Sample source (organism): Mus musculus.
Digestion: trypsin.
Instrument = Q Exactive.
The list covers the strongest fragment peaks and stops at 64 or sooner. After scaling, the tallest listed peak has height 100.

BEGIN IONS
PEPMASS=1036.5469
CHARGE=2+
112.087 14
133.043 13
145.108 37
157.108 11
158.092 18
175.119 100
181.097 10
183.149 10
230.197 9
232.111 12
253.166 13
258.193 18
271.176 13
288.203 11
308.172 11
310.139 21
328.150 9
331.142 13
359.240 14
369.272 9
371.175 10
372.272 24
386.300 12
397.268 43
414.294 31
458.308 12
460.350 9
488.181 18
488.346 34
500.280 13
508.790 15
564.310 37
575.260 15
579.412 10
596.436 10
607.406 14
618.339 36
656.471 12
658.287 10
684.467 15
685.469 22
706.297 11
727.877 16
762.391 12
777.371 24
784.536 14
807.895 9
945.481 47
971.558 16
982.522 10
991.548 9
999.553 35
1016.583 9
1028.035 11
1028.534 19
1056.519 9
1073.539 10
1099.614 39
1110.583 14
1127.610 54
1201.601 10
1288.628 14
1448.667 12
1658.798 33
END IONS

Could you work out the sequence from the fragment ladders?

Precursor m/z = 1036.5469, charge = 2+, neutral mass = 2071.079 Da.

Reading from the C-terminal end, the y series starts at water plus a proton (19.018):
y1 175.119: +156.101 = R
y2 288.203: +113.084 = L/I
y3 359.240: +71.037 = A
y4 458.308: +99.068 = V
y5 618.339: +160.031 = C(+57.02)
y ion 945.481: +327.142 = unidentified residues
y ion 1073.539: +128.058 = Q
y ion 1201.601: +128.062 = Q
y ion 1288.628: +87.027 = S
y ion 1448.667: +160.039 = C(+57.02)
y ion 1658.798: +210.131 = a gap consistent with L/I + P
Remaining mass between the last y ion and MH+: 413.29 = a gap consistent with L/I + R, after taking off the terminal +144.10

b ions: N-terminus first, starting mass one proton (1.007):
b1 258.193: +257.186 = L/I with the terminal +144.10
b2 414.294: +156.101 = R
b ion 999.553: +585.259 = unidentified residues
b ion 1127.610: +128.057 = Q

These steps get as far as (+144.10)-LR(210.131 Da)C(+57.02)SQQ(327.142 Da)C(+57.02)VALR, leaving the gaps open. L = Leu or Ile.

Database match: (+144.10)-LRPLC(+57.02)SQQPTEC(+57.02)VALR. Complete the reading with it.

Gap 210.131 -> PL (210.137)
Gap 327.142 -> PTE (327.143)
Its calculated mass is 2071.079 Da, and the precursor gives 2071.079.

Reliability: very strong, 99%
Ion assignments:
112.087,imm. R-NH3
133.043,imm. C(cam)
145.108,intact tag
157.108,y(1)-H2O
158.092,y(1)-NH3
175.119,y(1)
230.197,a(1)
258.193,b(1)
271.176,y(2)-NH3
288.203,y(2)
310.139,internal-PTE-H2O
328.150,internal-PTE
331.142,internal-C(+57.02)VA
359.240,y(3)
371.175,internal-PLC(+57.02)
386.300,a(2)
397.268,b(2)-NH3
414.294,b(2)
458.308,y(4)
488.181,internal-PTEC(+57.02)
564.310,b(8)^2
607.406,b(4)-NH3
618.339,y(5)
658.287,internal-PTEC(+57.02)VA
727.877,b(11)^2
807.895,b(12)^2
945.481,y(8)
971.558,a(7)
982.522,b(7)-NH3
999.553,b(7)
1028.035,parent-NH3^2
1028.534,parent-NH3^2 M+1
1056.519,y(9)-NH3
1073.539,y(9)
1099.614,a(8)
1110.583,b(8)-NH3
1127.610,b(8)
1201.601,y(10)
1288.628,y(11)
1448.667,y(12)
1658.798,y(14)